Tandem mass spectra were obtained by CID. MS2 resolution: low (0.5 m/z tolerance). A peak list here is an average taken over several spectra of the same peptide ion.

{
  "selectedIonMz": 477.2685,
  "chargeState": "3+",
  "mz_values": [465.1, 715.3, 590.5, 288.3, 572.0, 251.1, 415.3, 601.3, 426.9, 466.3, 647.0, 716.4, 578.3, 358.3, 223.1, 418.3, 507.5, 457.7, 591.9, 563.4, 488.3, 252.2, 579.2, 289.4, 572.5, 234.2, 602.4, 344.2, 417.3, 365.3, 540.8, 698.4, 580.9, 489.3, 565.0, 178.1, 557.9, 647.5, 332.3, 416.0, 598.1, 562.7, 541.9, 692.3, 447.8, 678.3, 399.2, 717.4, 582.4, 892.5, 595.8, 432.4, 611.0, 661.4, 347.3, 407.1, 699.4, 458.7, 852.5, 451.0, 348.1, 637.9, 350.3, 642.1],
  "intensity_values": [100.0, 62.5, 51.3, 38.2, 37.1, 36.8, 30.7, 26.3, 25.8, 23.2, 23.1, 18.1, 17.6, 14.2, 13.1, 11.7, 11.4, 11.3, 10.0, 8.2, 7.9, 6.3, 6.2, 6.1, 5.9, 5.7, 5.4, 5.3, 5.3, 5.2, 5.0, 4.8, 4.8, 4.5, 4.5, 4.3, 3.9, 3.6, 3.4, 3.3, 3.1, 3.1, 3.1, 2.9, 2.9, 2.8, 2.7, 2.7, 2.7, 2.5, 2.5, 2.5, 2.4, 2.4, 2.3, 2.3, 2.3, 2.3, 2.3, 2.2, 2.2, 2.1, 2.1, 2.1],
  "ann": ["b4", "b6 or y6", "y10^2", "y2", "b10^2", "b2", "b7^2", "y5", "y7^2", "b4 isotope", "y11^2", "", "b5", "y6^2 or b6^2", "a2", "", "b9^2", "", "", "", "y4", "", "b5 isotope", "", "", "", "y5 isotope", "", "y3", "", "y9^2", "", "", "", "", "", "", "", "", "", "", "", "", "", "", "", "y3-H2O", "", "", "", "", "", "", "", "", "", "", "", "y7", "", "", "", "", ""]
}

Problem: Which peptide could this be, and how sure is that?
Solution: HIVDIHNLAELR
Reliability: 0.99